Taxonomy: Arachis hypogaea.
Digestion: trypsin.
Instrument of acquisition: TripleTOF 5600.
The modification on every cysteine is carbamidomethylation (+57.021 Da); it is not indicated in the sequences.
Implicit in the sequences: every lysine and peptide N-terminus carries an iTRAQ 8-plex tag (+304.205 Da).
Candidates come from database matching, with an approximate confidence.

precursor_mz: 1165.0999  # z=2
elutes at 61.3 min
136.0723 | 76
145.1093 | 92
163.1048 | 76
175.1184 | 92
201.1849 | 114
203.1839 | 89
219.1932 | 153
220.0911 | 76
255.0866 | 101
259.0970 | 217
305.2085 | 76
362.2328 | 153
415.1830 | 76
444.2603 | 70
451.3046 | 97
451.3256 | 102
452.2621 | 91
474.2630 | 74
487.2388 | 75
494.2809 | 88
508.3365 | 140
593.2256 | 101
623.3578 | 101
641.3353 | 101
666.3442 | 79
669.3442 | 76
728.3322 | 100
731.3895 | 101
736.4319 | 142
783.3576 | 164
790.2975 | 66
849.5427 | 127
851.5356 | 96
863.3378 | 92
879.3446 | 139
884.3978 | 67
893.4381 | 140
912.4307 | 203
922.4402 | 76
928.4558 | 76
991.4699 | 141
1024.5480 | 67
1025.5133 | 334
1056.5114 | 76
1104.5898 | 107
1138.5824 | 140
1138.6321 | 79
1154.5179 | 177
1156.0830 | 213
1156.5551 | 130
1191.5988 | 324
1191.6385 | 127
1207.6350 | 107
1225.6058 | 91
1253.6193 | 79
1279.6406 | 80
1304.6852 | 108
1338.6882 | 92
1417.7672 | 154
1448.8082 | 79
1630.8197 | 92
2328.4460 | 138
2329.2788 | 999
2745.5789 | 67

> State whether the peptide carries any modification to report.
No reportable modification.

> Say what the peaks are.
1025.5133: b(6)
1191.5988: y(11)
1156.0830: parent-H2O 2+
912.4307: b(5)
1417.7672: y(13)
362.2328: b(1)
991.4699: y(9)
1138.5824: b(7)
1304.6852: y(12)
1104.5898: y(10)
641.3353: a(3)
175.1184: y(1)
1338.6882: b(9)
1225.6058: b(8)
669.3442: b(3)
487.2388: y(9)-H2O 2+
474.2630: y(4)

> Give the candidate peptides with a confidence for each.
GCFNELISLMESGLGLER
Probability correct: 0.99
Lower-ranked matches: nothing close

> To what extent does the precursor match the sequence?
A theoretical m/z of 1165.0953 puts the error at +3.9 ppm.